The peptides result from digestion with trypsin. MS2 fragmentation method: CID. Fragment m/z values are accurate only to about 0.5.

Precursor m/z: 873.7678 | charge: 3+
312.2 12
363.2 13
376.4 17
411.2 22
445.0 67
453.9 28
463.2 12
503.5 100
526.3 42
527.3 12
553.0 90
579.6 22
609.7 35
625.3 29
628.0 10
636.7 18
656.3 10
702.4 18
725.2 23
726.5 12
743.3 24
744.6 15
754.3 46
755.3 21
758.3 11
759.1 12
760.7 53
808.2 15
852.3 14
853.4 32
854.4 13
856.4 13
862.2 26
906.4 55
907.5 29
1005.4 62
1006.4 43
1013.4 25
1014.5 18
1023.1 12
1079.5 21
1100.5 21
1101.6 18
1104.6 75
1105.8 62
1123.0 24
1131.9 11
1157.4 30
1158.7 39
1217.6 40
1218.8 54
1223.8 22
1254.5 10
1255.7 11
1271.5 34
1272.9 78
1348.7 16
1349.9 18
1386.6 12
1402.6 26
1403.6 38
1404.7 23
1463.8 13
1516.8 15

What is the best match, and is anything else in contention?
(+229.16)-QSPNSYVVIMNGSC(+57.02)VEVDVHR
Est. probability: 0.99
Runners-up: nothing close

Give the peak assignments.
y2: 312.2
y3: 411.2
y4: 526.3
y4+i: 527.3
y10^2: 579.6
y5: 625.3
y11^2: 636.7
b4: 656.3
b5: 743.3
y6: 754.3
y6+i: 755.3
y13^2: 758.3
b12^2: 760.7
y14^2: 808.2
y7: 853.4
y7+i: 854.4
b6: 906.4
b6+i: 907.5
b7: 1005.4
b7+i: 1006.4
y8: 1013.4
y8+i: 1014.5
y9: 1100.5
y9+i: 1101.6
b8: 1104.6
y20^2: 1131.9
y10: 1157.4
b9: 1217.6
y11-NH3: 1254.5
y11: 1271.5
b10: 1348.7
y12: 1402.6

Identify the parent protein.
Acetyl-CoA carboxylase 1 (ACACA, Q13085), residues 688 to 708.

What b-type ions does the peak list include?
b4, b5, b6, b7, b8, b9, b10 and b12.

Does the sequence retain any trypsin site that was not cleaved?
Zero missed sites.

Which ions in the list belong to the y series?
y2, y3, y4, y5, y6, y7, y8, y9, y10, y11, y12, y13, y14 and y20.